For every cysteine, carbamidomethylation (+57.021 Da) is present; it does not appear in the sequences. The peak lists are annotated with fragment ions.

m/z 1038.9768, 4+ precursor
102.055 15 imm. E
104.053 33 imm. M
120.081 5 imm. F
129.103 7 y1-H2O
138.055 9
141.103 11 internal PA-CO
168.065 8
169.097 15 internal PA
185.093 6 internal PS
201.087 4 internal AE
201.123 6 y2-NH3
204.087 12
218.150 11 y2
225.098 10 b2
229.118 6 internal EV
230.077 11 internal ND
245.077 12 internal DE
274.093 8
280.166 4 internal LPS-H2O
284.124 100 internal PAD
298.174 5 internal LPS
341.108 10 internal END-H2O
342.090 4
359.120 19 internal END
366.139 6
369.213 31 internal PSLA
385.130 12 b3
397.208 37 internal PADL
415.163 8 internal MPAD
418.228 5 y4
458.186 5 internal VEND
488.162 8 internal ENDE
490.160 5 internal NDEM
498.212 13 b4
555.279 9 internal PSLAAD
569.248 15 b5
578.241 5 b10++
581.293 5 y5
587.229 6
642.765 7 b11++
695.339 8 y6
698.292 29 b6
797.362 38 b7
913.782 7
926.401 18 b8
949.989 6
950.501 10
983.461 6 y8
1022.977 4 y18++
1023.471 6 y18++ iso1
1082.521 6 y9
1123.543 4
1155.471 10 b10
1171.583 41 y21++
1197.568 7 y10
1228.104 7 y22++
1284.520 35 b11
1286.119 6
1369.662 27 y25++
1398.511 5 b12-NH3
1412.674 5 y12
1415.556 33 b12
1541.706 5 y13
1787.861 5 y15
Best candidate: SHCIAEVENDEMPADLPSLAADFVESKDVCKNYAEAK - almost certain
Modified residues: only the fixed ones
Intensity explained: 90%
From protein: Albumin (ALB, P02768)
Organism: Homo sapiens
Order not fixed by the main ion series: S1-H2, N9-D10, P13-D15, P17-L19, A20-D22, F23-V24, S26-K27, C30-K31, A34-E35, A36-K37

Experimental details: The biological source of the sample is Homo sapiens. Recorded for this sample: material: HDL from plasma; clinical group: hemodialysis, non-diabetic. Protease: trypsin. Spectra from Q Exactive.